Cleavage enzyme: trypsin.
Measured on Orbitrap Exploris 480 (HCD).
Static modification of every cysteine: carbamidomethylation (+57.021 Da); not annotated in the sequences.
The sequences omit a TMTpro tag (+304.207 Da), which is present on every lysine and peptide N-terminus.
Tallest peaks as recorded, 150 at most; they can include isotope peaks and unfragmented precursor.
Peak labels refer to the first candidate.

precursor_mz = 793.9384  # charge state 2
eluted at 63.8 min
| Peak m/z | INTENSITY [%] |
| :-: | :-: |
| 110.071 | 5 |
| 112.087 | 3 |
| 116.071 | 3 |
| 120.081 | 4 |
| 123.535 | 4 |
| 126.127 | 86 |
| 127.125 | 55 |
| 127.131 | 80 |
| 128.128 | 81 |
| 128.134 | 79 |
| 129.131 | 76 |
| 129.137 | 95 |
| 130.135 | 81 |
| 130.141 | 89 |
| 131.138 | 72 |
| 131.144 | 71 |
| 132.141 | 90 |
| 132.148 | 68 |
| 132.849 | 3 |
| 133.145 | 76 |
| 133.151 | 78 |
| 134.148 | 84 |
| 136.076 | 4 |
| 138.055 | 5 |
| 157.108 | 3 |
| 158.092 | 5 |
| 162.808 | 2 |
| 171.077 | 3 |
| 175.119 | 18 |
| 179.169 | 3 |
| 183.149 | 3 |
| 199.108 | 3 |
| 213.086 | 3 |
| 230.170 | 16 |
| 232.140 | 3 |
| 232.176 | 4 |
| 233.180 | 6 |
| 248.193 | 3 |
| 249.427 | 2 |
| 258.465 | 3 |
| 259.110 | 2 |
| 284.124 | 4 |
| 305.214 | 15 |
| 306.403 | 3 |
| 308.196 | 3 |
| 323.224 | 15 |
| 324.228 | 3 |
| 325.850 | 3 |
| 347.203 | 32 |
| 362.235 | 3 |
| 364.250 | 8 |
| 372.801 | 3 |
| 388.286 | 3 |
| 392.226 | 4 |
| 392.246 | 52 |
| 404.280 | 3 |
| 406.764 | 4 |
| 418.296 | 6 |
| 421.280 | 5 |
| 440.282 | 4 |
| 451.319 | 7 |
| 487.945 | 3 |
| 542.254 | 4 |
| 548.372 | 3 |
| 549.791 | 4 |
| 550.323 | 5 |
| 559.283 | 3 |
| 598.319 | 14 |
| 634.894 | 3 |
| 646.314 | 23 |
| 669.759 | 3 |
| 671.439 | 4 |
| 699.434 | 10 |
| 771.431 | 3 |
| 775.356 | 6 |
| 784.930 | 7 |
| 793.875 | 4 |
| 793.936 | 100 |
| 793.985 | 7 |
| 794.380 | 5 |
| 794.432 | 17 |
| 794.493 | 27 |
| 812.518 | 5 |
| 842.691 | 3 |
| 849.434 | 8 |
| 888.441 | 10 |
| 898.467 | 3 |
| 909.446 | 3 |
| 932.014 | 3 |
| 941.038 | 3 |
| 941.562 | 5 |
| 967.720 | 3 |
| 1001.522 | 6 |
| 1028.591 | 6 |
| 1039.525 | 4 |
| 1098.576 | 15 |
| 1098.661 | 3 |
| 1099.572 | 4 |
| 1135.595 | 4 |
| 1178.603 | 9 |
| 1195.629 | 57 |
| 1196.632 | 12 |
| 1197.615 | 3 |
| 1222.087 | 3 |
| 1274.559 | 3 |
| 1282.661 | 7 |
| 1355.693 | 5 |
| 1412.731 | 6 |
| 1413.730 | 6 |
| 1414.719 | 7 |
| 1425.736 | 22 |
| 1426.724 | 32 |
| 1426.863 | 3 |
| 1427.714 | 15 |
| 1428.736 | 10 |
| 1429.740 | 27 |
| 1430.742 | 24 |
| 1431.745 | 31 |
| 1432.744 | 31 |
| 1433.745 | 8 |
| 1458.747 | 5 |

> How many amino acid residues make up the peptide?
Peptide length = 12 residues.

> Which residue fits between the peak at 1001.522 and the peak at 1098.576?
Between the peaks lies a gap of 97.054, matching proline (P), for which the residue mass is 97.053.

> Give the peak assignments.
112.087 imm. R-NH3, 126.127 reporter ion, 127.125 reporter ion, 127.131 reporter ion, 128.128 reporter ion, 128.134 reporter ion, 129.131 reporter ion, 129.137 reporter ion, 130.135 reporter ion, 130.141 reporter ion, 131.138 reporter ion, 131.144 reporter ion, 132.141 reporter ion, 132.148 reporter ion, 133.145 reporter ion, 133.151 reporter ion, 134.148 reporter ion, 157.108 y1-H2O, 158.092 y1-NH3, 175.119 y1, 213.086 int PD, 284.124 int PDA, 305.214 tag ion, 308.196 int PPL, 324.228 int PLL, 347.203 y3, 364.250 a1, 392.246 b1, 421.280 int PPLL, 542.254 y5-NH3, 549.791 y10^2, 550.323 int PPLLE, 559.283 y5, 598.319 y11^2, 646.314 y6, 671.439 a4, 699.434 b4, 775.356 y7, 784.930 precursor-H2O^2, 793.936 precursor^2, 794.432 precursor^2 isotope, 812.518 b5, 888.441 y8, 941.562 b6, 1001.522 y9, 1028.591 b7, 1098.576 y10, 1099.572 y10 isotope, 1178.603 y11-NH3, 1195.629 y11, 1196.632 y11 isotope

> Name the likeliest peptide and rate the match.
1. SPPLLESPDATR, probability 0.99

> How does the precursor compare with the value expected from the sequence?
The theoretical m/z is 793.9391, which gives an error of -0.9 ppm.

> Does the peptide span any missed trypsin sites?
No missed sites.

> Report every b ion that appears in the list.
b1, b4, b5, b6 and b7.